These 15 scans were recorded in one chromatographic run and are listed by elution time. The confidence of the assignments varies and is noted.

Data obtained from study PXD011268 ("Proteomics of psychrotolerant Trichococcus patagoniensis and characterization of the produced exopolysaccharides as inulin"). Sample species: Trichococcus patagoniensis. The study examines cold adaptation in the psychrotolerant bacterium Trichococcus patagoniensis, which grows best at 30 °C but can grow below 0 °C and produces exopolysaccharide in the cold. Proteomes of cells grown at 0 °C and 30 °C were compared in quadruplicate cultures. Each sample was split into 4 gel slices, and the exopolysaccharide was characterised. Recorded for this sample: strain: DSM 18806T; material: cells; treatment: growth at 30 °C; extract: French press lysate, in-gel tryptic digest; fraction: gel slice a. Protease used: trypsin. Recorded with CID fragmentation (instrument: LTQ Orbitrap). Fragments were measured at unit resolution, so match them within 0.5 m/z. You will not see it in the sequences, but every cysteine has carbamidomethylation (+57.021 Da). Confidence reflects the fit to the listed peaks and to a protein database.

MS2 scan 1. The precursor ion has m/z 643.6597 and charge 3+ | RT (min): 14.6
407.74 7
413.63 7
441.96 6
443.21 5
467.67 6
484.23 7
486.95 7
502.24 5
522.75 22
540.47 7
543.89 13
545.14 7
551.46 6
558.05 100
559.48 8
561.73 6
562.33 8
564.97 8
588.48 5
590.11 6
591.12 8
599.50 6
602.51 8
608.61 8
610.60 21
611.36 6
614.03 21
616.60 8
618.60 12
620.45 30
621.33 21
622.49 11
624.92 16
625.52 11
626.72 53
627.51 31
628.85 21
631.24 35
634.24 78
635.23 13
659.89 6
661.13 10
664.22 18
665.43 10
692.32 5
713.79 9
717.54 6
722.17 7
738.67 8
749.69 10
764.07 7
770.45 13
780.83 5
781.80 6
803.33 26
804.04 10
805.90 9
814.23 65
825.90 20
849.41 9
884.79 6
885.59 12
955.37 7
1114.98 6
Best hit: AHAPAAAPSAQAAPN[Deamidated]GEIQR
Conf.: fairly high, 85%
Other contenders: something else (very low, 15%)
PTMs: deamidation on N15
Monoisotopic mass: 1927.9500 Da
Fragment ions: y5 at 602.51 | y6 at 717.54 | y7²⁺ at 407.74 | y8 at 885.59 | y17²⁺ at 825.90 | b12²⁺ at 522.75 | b13²⁺ at 558.05 | b15²⁺ at 664.22 | y7 or b18²⁺ at 814.23

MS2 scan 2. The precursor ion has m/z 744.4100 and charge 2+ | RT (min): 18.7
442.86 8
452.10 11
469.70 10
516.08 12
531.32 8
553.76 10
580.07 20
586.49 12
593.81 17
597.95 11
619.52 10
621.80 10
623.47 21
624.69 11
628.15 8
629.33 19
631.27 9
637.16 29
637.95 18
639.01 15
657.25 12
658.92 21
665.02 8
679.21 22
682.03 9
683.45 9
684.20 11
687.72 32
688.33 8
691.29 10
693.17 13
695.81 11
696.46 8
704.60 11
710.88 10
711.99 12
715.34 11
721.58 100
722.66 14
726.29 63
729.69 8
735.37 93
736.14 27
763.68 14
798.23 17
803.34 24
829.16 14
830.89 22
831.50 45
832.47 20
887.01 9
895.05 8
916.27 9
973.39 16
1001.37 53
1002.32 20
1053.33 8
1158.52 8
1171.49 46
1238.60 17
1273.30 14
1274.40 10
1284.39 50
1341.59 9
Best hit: LTSGQGIGDKS[Formyl]VIGK
Conf.: fairly high, 85%
Other contenders: something else (very low, 15%)
PTMs: formylation on S11
Monoisotopic mass: 1486.7991 Da
Fragment ions: y5 at 531.32 | y8 at 831.50 | y10 at 1001.37 | y12²⁺ at 593.81 | y13²⁺ at 637.16 | y14²⁺ at 687.72 | b7 at 657.25 | b9 at 829.16 | b12 at 1171.49 | b13 at 1284.39 | b14 at 1341.59 | b8-H2O at 696.46 | a6 at 516.08 | precursor-H2O²⁺ at 735.37 | y8 iso1 at 832.47 | y10 iso1 at 1002.32

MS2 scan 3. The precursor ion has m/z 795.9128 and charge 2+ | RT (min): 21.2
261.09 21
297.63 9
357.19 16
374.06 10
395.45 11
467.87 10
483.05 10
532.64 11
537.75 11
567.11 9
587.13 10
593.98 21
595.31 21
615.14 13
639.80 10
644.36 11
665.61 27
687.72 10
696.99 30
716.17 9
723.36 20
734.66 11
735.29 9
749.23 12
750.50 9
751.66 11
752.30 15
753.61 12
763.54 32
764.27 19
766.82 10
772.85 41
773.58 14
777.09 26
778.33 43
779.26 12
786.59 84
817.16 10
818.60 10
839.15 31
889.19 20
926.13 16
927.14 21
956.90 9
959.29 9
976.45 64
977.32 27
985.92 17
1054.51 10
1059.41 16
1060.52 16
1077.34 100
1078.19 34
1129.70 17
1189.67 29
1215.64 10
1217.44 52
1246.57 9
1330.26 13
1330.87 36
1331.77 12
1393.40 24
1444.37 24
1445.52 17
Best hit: VVS[Formyl]SITSHSAGYLNK
Conf.: low, 60%
Other contenders: VVSS[Formyl]ITSHSAGYLNK (very low, 25%)
Too few site-determining ions to place the modification firmly.
Fragment ions, taking the likeliest candidate: y2 at 261.09 | y3 at 374.06 | y5 at 593.98 | y7 at 752.30 | y8 at 889.19 | y9 at 976.45 | y10 at 1077.34 | y13²⁺ at 696.99 | b6 at 615.14 | b8 at 839.15 | b9 at 926.13 | b11 at 1054.51 | b12 at 1217.44 | b14 at 1444.37 | y7-NH3 at 735.29 | y9-NH3 at 959.29 | y10-H2O at 1059.41 | precursor-H2O²⁺ at 786.59 | y9 iso1 at 977.32 | y10 iso1 at 1078.19 | b14 iso1 at 1445.52

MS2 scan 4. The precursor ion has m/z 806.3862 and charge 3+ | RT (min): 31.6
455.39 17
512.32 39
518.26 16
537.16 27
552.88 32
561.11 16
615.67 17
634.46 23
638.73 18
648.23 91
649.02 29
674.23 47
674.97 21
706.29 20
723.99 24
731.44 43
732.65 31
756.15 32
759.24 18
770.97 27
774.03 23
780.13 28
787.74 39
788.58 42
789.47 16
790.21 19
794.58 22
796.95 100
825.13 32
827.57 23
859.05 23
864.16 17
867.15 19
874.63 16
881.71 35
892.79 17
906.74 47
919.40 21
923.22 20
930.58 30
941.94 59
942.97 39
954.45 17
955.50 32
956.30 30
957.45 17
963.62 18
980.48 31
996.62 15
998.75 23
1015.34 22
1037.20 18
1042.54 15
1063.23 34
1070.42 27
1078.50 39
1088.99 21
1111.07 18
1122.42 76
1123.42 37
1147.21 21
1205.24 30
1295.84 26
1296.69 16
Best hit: GYREAFTPLSPGANPS[Formyl]YSSPYK
Conf.: very low, 15%
Other contenders: GYREAFTPLSPGANPSYS[Formyl]SPYK (very low, 10%); GYREAFTPLSPGANPSYSS[Formyl]PYK (very low, 10%); something else (medium, 65%)
Too few site-determining ions to place the modification firmly.
Fragment ions, taking the likeliest candidate: y9 at 1070.42 | y12²⁺ at 648.23 | y15²⁺ at 796.95 | b7 at 825.13 | b9²⁺ at 518.26 | b10 at 1122.42 | b12²⁺ at 638.73 | b13²⁺ at 674.23 | b14²⁺ at 731.44 | b15²⁺ at 780.13 | b6-H2O at 706.29 | b15-H2O²⁺ at 770.97 | b10 iso1 at 1123.42

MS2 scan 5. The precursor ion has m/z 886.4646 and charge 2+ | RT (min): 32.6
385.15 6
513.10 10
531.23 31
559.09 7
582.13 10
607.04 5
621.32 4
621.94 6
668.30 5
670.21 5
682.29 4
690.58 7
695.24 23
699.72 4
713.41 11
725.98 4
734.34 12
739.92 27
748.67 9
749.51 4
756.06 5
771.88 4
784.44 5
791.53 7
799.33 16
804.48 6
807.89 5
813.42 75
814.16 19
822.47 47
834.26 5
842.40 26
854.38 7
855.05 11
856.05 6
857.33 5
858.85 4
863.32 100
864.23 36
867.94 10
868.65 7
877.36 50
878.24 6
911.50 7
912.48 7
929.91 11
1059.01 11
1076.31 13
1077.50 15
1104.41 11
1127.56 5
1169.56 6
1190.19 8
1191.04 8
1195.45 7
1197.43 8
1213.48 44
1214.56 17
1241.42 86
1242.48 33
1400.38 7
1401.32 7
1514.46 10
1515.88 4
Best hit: TRNPIIFS[Formyl]FHPSAEK
Conf.: low, 55%
Other contenders: TRNPIIFSFHPS[Formyl]AEK (very low, 10%); something else (very low, 35%)
Too few site-determining ions to place the modification firmly.
Fragment ions, taking the likeliest candidate: y5 at 531.23 | y6 at 668.30 | y9 at 1077.50 | y13 at 1514.46 | b5 at 582.13 | b6 at 695.24 | b7 at 842.40 | b9 at 1104.41 | b10 at 1241.42 | b12²⁺ at 713.41 | b14²⁺ at 813.42 | y5-H2O at 513.10 | b13²⁺ or y13-H2O²⁺ at 748.67 | precursor-H2O²⁺ at 877.36 | b10 iso1 at 1242.48

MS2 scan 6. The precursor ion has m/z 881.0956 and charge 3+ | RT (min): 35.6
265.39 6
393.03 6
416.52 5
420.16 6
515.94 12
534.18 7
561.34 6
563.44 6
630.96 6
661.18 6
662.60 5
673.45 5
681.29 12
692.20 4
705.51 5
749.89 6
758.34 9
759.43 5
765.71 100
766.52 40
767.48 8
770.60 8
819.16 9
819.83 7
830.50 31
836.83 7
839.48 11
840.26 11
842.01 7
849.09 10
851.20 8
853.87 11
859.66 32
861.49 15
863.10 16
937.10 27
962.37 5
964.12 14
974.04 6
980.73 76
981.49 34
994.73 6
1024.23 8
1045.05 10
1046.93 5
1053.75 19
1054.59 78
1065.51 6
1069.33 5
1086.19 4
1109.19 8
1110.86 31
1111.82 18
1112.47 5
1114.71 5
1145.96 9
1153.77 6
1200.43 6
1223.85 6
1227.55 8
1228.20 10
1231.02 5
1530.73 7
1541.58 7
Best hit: VSYAIFSDVEPNPTTDTVN[Deamidated]RGTEK
Conf.: medium, 75%
Other contenders: VSYAIFSDVEPN[Deamidated]PTTDTVNRGTEK (very low, 5%); something else (very low, 20%)
Too few site-determining ions to place the modification firmly.
Fragment ions, taking the likeliest candidate: y6 at 705.51 | y10²⁺ at 561.34 | y14 at 1530.73 | y14²⁺ at 765.71 | y15²⁺ at 830.50 | y18²⁺ at 980.73 | y19²⁺ at 1054.59 | y20²⁺ at 1110.86 | y22²⁺ at 1228.20 | y22³⁺ at 819.16 | b5 at 534.18 | b6 at 681.29

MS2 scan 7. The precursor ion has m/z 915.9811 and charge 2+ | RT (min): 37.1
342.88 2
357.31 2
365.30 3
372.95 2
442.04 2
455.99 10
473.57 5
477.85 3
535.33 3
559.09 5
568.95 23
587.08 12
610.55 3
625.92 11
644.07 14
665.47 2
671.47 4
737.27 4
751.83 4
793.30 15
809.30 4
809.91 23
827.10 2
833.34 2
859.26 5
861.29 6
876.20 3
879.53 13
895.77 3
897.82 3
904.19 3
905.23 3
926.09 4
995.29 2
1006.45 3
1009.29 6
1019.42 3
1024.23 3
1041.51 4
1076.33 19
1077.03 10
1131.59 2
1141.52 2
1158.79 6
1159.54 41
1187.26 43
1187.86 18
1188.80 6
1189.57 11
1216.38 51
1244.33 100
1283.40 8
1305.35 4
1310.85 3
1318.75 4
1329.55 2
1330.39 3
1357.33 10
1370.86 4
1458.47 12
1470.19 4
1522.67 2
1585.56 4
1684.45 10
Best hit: IVCTIGPAS[Formyl]ESVETLVK
Conf.: medium, 65%
Other contenders: IVCTIGPASES[Formyl]VETLVK (very low, 15%); something else (very low, 20%)
Too few site-determining ions to place the modification firmly.
Fragment ions, taking the likeliest candidate: y8 at 904.19 | y9 at 1019.42 | y11 at 1187.26 | y12 at 1244.33 | y13 at 1357.33 | y14 at 1458.47 | y15²⁺ at 809.91 | y16²⁺ at 859.26 | b3 at 372.95 | b5 at 587.08 | b6 at 644.07 | b15 at 1585.56 | b16 at 1684.45 | y4-H2O at 442.04 | b4-H2O at 455.99 | b5-H2O at 568.95 | b6-H2O at 625.92 | a5 at 559.09

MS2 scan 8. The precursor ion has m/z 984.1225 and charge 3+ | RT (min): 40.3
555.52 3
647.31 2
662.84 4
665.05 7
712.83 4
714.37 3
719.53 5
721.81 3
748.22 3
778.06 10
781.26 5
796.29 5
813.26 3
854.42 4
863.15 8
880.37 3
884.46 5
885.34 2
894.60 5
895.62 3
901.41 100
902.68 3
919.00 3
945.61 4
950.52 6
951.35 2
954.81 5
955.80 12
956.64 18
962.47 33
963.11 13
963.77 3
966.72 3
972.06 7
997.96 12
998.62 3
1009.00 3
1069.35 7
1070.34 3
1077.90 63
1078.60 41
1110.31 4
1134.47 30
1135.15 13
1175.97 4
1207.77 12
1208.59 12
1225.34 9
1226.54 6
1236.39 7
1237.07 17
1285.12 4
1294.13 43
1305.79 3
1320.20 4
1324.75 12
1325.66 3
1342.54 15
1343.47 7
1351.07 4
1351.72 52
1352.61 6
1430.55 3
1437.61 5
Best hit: TFDN[Deamidated]GM[Oxidation]ICASEQAAIVDSEIYDEVKK
Conf.: fairly high, 85%
Other contenders: something else (very low, 15%)
PTMs: deamidation on N4 and oxidation on M6
Monoisotopic mass: 2949.3260 Da
Fragment ions: y7 at 894.60 | y11 at 1324.75 | y16²⁺ at 919.00 | y17²⁺ at 962.47 | y18²⁺ at 997.96 | y19²⁺ at 1077.90 | y20²⁺ at 1134.47 | y22²⁺ at 1237.07 | y23²⁺ at 1294.13 | y24²⁺ at 1351.72 | y24³⁺ at 901.41 | b7 at 796.29 | b8 at 956.64 | b13²⁺ at 721.81 | b18-H2O²⁺ at 955.80 | y23³⁺ or b16²⁺ at 863.15 | y10-H2O or y21²⁺ at 1207.77 | y7 iso1 at 895.62 | y11 iso1 at 1325.66

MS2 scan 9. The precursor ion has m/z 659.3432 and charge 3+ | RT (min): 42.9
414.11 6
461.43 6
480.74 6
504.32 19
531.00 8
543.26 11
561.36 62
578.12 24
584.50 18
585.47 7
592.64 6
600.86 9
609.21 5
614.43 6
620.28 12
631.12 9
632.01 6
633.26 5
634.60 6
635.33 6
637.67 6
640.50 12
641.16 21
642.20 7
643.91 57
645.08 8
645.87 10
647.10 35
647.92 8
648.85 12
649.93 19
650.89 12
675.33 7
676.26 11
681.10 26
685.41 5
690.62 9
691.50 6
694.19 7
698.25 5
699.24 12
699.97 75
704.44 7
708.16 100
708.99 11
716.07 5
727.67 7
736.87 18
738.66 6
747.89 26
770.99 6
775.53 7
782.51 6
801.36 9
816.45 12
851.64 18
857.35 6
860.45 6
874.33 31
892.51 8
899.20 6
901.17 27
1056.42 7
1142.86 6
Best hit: TNNMKDGIVSLIT[Formyl]GETVR
Conf.: low, 55%
Other contenders: TNNMKDGIVS[Formyl]LITGETVR (very low, 30%); something else (very low, 15%)
Too few site-determining ions to place the modification firmly.
Fragment ions, taking the likeliest candidate: y4 at 504.32 | y5 at 561.36 | y6 at 690.62 | b6 at 704.44 | b8 at 874.33 | b10²⁺ at 531.00 | b12²⁺ at 643.91 | b13²⁺ at 708.16 | b14²⁺ at 736.87 | b15²⁺ at 801.36 | a6 at 676.26

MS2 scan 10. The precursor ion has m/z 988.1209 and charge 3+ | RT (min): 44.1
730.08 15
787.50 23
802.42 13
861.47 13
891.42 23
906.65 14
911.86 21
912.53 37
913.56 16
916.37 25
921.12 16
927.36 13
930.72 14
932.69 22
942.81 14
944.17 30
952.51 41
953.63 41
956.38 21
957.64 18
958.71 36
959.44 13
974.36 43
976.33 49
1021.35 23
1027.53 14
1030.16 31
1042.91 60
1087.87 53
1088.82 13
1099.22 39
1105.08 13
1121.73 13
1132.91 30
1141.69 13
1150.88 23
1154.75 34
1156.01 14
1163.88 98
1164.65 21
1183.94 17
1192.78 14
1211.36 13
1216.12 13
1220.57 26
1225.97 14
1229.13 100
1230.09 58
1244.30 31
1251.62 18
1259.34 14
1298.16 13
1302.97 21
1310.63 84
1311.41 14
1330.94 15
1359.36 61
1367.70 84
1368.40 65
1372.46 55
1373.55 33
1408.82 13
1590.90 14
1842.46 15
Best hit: NLNYMELDFTKFNSLTNEGDHMEAK selected as M+1
Conf.: low, 45%
Other contenders: N[Deamidated]LNYMELDFTKFNSLTNEGDHMEAK (very low, 25%); NLN[Deamidated]YMELDFTKFNSLTNEGDHMEAK (very low, 5%); NLNYMELDFTKFNSLTN[Deamidated]EGDHMEAK (very low, 5%); something else (very low, 20%)
Fragment ions, taking the likeliest candidate: y6 at 730.08 | y9 at 1030.16 | y11 at 1244.30 | y18²⁺ at 1042.91 | y19²⁺ at 1099.22 | y20²⁺ at 1163.88 | y21²⁺ at 1229.13 | y22²⁺ at 1310.63 | y23²⁺ at 1367.70 | b18²⁺ at 1087.87 | b23²⁺ at 1372.46 | y16²⁺ or y23³⁺ at 911.86 | y8 or b15²⁺ at 916.37

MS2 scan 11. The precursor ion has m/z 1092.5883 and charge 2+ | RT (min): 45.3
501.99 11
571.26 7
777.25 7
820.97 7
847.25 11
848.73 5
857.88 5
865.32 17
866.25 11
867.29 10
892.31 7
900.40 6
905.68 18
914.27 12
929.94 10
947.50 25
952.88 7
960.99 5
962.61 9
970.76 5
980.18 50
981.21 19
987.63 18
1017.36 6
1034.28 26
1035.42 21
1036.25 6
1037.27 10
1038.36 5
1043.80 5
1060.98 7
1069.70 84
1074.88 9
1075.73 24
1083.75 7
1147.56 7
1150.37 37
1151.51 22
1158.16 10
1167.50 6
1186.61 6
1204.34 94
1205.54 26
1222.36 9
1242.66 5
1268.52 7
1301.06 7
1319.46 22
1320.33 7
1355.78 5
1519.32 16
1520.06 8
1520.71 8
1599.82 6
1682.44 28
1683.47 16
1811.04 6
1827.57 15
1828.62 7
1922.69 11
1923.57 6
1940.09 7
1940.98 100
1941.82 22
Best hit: IPYKYSLDGISNTFS[Formyl]IIPK
Conf.: medium, 80%
Other contenders: IPYKYSLDGISNT[Formyl]FSIIPK (very low, 5%); something else (very low, 15%)
Too few site-determining ions to place the modification firmly.
Fragment ions, taking the likeliest candidate: y8 at 947.50 | y9 at 1034.28 | y10 at 1147.56 | y11 at 1204.34 | y12 at 1319.46 | y14 at 1519.32 | y15 at 1682.44 | y17²⁺ at 987.63 | b4 at 501.99 | b7 at 865.32 | b8 at 980.18 | b9 at 1037.27 | b10 at 1150.37 | b15²⁺ at 857.88 | b16 at 1827.57 | b16²⁺ at 914.27 | b17 at 1940.98 | b17²⁺ at 970.76 | y9-NH3 at 1017.36 | b7-H2O at 847.25 | b17-H2O at 1922.69 | b7 iso1 at 866.25 | b8 iso1 at 981.21 | y9 iso1 at 1035.42 | b9 iso1 at 1038.36 | b10 iso1 at 1151.51 | y11 iso1 at 1205.54 | y12 iso1 at 1320.33 | y15 iso1 at 1683.47 | b16 iso1 at 1828.62 | b17-H2O iso1 at 1923.57 | b17 iso1 at 1941.82

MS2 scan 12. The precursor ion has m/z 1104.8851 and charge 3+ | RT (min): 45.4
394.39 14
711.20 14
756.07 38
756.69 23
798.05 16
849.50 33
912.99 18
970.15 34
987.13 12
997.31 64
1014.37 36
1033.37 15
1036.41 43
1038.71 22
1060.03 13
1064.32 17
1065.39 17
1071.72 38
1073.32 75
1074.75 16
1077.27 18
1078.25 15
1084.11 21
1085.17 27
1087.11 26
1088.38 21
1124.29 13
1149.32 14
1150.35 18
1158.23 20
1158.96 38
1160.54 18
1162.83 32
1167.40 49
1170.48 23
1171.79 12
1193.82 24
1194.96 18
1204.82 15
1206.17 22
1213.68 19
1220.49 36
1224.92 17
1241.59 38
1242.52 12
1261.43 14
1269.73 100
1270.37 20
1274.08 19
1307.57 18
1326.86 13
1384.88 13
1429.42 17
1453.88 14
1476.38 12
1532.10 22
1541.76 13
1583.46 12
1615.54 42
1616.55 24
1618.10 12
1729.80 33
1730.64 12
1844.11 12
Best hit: VLINSPSSQAGIGDLYNN[Deamidated]NIASLTLGCGSYGR
Conf.: very low, 35%
Other contenders: VLINSPSSQAGIGDLYNNN[Deamidated]IASLTLGCGSYGR (very low, 25%); VLINSPSSQAGIGDLYN[Deamidated]NNIASLTLGCGSYGR (very low, 10%); VLINSPSSQAGIGDLYNNNIASLTLGCGSYGR selected as M+1 (very low, 5%); something else (very low, 25%)
Fragment ions, taking the likeliest candidate: y7 at 756.07 | y9 at 970.15 | y11 at 1170.48 | y12 at 1241.59 | y15 at 1583.46 | y16²⁺ at 849.50 | y18²⁺ at 987.13 | y20²⁺ at 1073.32 | y22²⁺ at 1158.96 | y23²⁺ at 1193.82 | b7 at 711.20 | b8 at 798.05 | b10 at 997.31 | b12 at 1167.40 | b16 at 1615.54 | b17 at 1729.80 | b20²⁺ at 1036.41 | b21²⁺ at 1071.72 | b23²⁺ at 1171.79 | b26²⁺ at 1307.57 | y10-H2O at 1065.39 | y20-H2O²⁺ at 1064.32 | b23-H2O²⁺ at 1162.83 | b24-H2O²⁺ at 1213.68 | b30-H2O²⁺ at 1532.10 | y22-H2O²⁺ or b12-H2O at 1149.32 | y12 iso1 at 1242.52 | b16 iso1 at 1616.55 | b17 iso1 at 1730.64

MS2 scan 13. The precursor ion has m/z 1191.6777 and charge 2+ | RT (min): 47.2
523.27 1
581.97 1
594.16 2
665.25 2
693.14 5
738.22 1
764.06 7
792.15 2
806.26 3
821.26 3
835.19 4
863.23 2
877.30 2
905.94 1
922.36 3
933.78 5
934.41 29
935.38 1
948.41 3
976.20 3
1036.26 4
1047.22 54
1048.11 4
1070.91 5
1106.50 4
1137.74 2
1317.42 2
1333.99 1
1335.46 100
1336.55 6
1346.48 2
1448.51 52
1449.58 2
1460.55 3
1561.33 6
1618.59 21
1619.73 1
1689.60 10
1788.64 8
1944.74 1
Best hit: VAAPVGVVAGIIPTTNPTS[Formyl]TTIFK
Conf.: very low, 30%
Other contenders: VAAPVGVVAGIIPTTNPT[Formyl]STTIFK (very low, 20%); VAAPVGVVAGIIPTTNPTST[Formyl]TIFK (very low, 20%); VAAPVGVVAGIIPTTNPTSTT[Formyl]IFK (very low, 20%)
Too few site-determining ions to place the modification firmly.
Fragment ions, taking the likeliest candidate: y8 at 922.36 | y9 at 1036.26 | y12 at 1335.46 | y13 at 1448.51 | y15 at 1618.59 | y16 at 1689.60 | y17 at 1788.64 | y21²⁺ at 1070.91 | y22²⁺ at 1106.50 | b7 at 594.16 | b8 at 693.14 | b9 at 764.06 | b10 at 821.26 | b11 at 934.41 | b12 at 1047.22 | b15 at 1346.48 | b16 at 1460.55 | y12-H2O at 1317.42 | b11 iso1 at 935.38 | b12 iso1 at 1048.11 | y12 iso1 at 1336.55 | y13 iso1 at 1449.58 | y15 iso1 at 1619.73

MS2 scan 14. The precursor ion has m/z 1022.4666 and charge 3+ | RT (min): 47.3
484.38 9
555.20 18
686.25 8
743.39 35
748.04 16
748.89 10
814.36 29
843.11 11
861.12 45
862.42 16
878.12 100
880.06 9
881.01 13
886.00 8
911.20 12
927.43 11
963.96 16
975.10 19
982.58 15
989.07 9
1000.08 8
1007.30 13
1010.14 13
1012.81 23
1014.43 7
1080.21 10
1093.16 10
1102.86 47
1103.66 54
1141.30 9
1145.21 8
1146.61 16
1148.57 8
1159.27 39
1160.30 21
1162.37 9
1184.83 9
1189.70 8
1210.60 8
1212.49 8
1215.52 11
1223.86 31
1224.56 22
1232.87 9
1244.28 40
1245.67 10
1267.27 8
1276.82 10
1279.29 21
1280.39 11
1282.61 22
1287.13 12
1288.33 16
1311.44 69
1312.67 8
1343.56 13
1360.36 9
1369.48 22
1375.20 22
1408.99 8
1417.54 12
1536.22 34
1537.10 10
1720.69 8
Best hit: TPEYQELYS[Formyl]GDPQWVTESIAGMAHDGR
Conf.: medium, 80%
Other contenders: something else (very low, 20%)
Fragment ions: y5 at 555.20 | y6 at 686.25 | y7 at 743.39 | y8 at 814.36 | y9 at 927.43 | y10 at 1014.43 | y12 at 1244.28 | y13 at 1343.56 | y16²⁺ at 878.12 | y18²⁺ at 963.96 | y20²⁺ at 1102.86 | y21²⁺ at 1159.27 | y22²⁺ at 1223.86 | y23²⁺ at 1288.33 | y24²⁺ at 1369.48 | b6 at 748.04 | b7 at 861.12 | b11 at 1311.44 | b15²⁺ at 911.20 | b20²⁺ at 1162.37 | b25²⁺ at 1417.54 | b8-NH3 at 1007.30 | b23-H2O²⁺ at 1282.61 | b24²⁺ or y24-H2O²⁺ at 1360.36

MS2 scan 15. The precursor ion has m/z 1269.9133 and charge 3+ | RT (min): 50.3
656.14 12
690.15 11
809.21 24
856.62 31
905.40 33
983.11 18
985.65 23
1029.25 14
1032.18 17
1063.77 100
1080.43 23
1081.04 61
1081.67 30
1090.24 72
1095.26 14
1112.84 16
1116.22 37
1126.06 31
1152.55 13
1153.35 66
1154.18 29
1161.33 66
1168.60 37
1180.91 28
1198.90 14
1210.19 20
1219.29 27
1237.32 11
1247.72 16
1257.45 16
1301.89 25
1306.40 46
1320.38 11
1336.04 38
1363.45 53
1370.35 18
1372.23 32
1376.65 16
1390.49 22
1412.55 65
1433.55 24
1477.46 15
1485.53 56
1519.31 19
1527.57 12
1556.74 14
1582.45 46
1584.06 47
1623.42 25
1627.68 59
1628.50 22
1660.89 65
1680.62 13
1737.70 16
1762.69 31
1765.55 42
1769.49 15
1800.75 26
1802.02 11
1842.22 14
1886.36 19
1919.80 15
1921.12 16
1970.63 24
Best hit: KQTFDFSEPYFESGVVM[Oxidation]AVAADSDIDSYEDLEGK selected as M+2
Conf.: fairly high, 95%
PTMs: oxidation on M17
Monoisotopic mass: 3804.6876 Da
Fragment ions: y6 at 690.15 | y10 at 1168.60 | y12 at 1370.35 | y13 at 1485.53 | y14 at 1556.74 | y15 at 1627.68 | y25²⁺ at 1363.45 | y26²⁺ at 1412.55 | b9 at 1080.43 | b11 at 1390.49 | b15 at 1762.69 | b19²⁺ at 1090.24 | b21²⁺ at 1161.33 | b26²⁺ at 1433.55 | b27²⁺ at 1477.46 | b29²⁺ at 1623.42 | b30²⁺ at 1680.62 | b31²⁺ at 1737.70 | b32²⁺ at 1802.02 | b19-H2O²⁺ at 1081.04 | y15 iso1 at 1628.50